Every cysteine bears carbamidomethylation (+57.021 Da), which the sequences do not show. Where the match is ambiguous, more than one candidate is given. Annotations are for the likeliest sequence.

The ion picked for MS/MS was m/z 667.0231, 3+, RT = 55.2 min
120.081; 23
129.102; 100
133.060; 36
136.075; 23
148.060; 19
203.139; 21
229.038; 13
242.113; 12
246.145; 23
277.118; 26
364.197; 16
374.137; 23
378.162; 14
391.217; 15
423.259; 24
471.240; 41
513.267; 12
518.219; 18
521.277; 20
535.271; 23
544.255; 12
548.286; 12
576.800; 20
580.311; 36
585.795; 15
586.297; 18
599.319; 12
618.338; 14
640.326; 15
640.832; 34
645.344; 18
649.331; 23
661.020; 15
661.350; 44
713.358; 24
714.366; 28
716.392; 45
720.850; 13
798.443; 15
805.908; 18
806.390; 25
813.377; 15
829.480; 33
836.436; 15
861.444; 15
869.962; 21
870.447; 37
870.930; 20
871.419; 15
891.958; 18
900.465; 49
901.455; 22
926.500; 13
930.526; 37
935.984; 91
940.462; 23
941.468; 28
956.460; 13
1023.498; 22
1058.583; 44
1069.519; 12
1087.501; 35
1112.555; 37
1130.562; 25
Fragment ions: 148.060 y1, 364.197 b6^2, 471.240 b8^2, 521.277 y10-NH3^2, 535.271 b10^2, 576.800 b11-H2O^2, 585.795 b11^2, 586.297 b11^2 13C, 661.020 precursor-H2O^3, 661.350 precursor-NH3^3, 716.392 y6, 829.480 y7, 836.436 y15^2, 861.444 b16-NH3^2, 869.962 b16^2, 891.958 y16-NH3^2, 900.465 y16^2, 926.500 b17^2, 930.526 y8, 935.984 y17^2, 941.468 b8, 1058.583 y10
Potential peptides: {"KAQQRDVDGATLARLDLE": 0.99}
Modified residues: none
Elemental formula: C83H143N27O30
Monoisotopic mass: 1998.0494 Da
Precursor mass error: -1.0 ppm
Backbone bonds with an ion: 10 of 17
Source protein: Alpha-internexin (INA, Q16352)

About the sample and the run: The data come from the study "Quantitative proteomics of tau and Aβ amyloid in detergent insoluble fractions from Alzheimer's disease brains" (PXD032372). The specimen is from Homo sapiens. Sample details: material: frontal cortex; clinical group: Alzheimer's disease. Cleaved with Lys-N. Run on Orbitrap Eclipse, fragmented with HCD.